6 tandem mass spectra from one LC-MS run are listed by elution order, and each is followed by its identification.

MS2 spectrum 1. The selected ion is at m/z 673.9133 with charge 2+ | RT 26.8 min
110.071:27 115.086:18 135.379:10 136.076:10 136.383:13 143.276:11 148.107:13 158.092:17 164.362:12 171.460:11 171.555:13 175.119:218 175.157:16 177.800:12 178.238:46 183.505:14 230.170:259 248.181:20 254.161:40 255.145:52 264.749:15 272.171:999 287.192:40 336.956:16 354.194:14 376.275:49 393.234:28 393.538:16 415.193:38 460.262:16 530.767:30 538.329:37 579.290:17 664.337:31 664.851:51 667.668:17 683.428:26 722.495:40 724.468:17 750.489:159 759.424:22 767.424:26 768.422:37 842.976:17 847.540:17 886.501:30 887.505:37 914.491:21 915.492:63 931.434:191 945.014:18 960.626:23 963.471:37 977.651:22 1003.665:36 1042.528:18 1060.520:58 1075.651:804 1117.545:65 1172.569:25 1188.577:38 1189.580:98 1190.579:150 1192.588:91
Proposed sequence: [TMT6plex]-YK[TMT6plex]PLDPR (99%)
Elemental formula: C57[13C]8H105N13[15N]2O15
Mass error: -0.2 ppm
Interpreted peaks:
y2	272.17
b5	1075.65
whole tag	230.17
y1	175.12
b2	750.49
y2-NH3	255.15
a2	722.50
y2-H2O	254.16
b5++	538.33
b1	393.23
int K[TMT6plex]PLD	683.43
b4	960.63
y1-NH3	158.09
b3	847.54
Y immonium	136.08

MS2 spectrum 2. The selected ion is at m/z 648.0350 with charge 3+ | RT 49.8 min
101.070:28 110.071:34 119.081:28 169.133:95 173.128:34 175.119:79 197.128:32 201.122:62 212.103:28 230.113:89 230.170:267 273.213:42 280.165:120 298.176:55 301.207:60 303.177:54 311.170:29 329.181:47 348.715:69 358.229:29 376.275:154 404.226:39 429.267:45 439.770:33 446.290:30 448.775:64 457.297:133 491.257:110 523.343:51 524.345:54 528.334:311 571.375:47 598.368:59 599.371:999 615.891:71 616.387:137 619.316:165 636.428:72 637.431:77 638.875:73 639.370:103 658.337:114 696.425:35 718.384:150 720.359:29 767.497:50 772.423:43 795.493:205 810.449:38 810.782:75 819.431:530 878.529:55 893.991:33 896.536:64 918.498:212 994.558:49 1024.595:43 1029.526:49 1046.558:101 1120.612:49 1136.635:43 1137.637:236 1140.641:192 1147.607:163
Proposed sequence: [TMT6plex]-AGVAAPVTQVTVQSTQR (99%)
Elemental formula: C80[13C]4H145N24[15N]O27
Mass error: -0.7 ppm
Interpreted peaks:
b5	599.37
y7	819.43
b4	528.33
whole tag	230.17
y8	918.50
b7	795.49
y5	619.32
y10	1147.61
y6	718.38
b3	457.30
int PVT-H2O	280.17
y4	491.26
y9	1046.56
int PV-CO	169.13
int TQ	230.11
y1	175.12
b8	896.54
int VT	201.12
b1	301.21
b8-H2O	878.53
int PVT	298.18
y2	303.18
a7	767.50
y9-NH3	1029.53
a5	571.38
int VTQ	329.18
b9	1024.60
a1	273.21
y3	404.23
b6	696.43
int VT-CO	173.13
int PV	197.13
b2	358.23
int VTQ-H2O	311.17
int TQ-H2O	212.10
Q immonium	101.07

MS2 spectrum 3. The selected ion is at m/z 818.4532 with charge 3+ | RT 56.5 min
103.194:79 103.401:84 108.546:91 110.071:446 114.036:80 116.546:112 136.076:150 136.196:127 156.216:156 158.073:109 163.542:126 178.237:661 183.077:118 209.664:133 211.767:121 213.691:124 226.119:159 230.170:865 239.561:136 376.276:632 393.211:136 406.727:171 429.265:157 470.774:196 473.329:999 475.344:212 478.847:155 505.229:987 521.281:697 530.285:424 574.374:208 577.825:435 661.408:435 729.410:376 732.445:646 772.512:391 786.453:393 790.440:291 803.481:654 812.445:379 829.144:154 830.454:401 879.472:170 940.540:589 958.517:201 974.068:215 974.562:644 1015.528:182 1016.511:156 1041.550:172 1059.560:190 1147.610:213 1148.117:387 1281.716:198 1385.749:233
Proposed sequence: [TMT6plex]-QAAASATQTIAAAQHAASTPK[TMT6plex] (99%)
Elemental formula: C99[13C]8H179N29[15N]2O34
Mass error: -2.5 ppm
Interpreted peaks:
y2	473.33
whole tag	230.17
y6	803.48
y5	732.45
y1	376.28
y7	940.54
H immonium	110.07
y4	661.41
b7	830.45
y6-NH3	786.45
y14++	812.45
b6	729.41
b13	1385.75
y3	574.37
b8	958.52
y11	1281.72
y7++	470.77
b9	1059.56
b9-H2O	1041.55
b2	429.27

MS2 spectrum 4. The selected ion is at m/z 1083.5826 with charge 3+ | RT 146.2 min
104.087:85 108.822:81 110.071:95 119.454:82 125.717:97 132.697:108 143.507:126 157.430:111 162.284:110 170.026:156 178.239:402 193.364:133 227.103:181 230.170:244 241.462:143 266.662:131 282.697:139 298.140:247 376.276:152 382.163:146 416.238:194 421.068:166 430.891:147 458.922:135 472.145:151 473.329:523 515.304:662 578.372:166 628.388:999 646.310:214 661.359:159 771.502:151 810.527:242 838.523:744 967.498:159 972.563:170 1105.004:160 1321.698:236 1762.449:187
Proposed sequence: [TMT6plex]-GEVLPLPEANFPSFSLPDHSNALNPK[TMT6plex] (90%)
Elemental formula: C143[13C]8H232N34[15N]2O43
Mass error: -0.7 ppm
Interpreted peaks:
b4	628.39
b6	838.52
b3	515.30
y2	473.33
int PEA	298.14
whole tag	230.17
a6	810.53
y10	1321.70
b2	416.24
int PE	227.10
y7	972.56
y10++	661.36
y1	376.28
y5	771.50
H immonium	110.07

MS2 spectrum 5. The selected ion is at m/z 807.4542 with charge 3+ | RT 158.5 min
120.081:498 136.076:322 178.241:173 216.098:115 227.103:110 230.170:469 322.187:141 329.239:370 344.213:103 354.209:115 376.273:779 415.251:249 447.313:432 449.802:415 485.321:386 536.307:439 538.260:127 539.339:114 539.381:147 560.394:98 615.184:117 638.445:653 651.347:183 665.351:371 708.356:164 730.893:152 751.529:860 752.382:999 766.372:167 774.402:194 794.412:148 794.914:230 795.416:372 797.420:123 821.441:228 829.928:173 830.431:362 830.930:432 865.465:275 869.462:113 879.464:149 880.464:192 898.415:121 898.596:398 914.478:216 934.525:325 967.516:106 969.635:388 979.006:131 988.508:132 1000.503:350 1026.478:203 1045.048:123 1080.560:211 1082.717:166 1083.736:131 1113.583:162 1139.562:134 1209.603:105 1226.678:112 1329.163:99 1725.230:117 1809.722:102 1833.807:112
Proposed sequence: [TMT6plex]-VPIVLFALEENTISEC[Carbamidomethyl]K[TMT6plex] (99%)
Elemental formula: C104[13C]8H184N22[15N]2O32S
Mass error: -1.3 ppm
Interpreted peaks:
y4	752.38
b5	751.53
y1	376.27
b4	638.45
F immonium	120.08
whole tag	230.17
y2	536.31
b6	898.60
b7	969.64
y3	665.35
b1	329.24
y5	865.47
y7	1080.56
b8	1082.72
b3	539.38
int NT	216.10
y8	1209.60

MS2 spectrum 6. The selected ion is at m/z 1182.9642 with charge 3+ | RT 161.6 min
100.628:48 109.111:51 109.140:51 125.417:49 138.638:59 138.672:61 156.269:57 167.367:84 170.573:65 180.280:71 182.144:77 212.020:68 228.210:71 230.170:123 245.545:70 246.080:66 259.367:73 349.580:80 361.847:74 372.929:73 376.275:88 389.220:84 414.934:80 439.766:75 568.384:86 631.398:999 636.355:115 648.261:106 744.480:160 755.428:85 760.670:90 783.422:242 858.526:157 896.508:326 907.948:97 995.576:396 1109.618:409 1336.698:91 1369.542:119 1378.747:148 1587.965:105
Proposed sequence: [TMT6plex]-VYGSFLVNPESGYNVSLLYDLENLPASK[TMT6plex] (90%)
Elemental formula: C158[13C]8H254N34[15N]2O49
Mass error: +0.2 ppm
Interpreted peaks:
y4	631.40
b8	1109.62
b7	995.58
b6	896.51
b5	783.42
y5	744.48
y6	858.53
y10	1378.75
whole tag	230.17
b4	636.36
int PESGYN	648.26
y1	376.28
a5	755.43

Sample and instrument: Taxonomy: Felis catus. Conditions of this sample: material: kidney medulla. Proteolytic enzyme: trypsin. Instrument of acquisition: Orbitrap Fusion Lumos.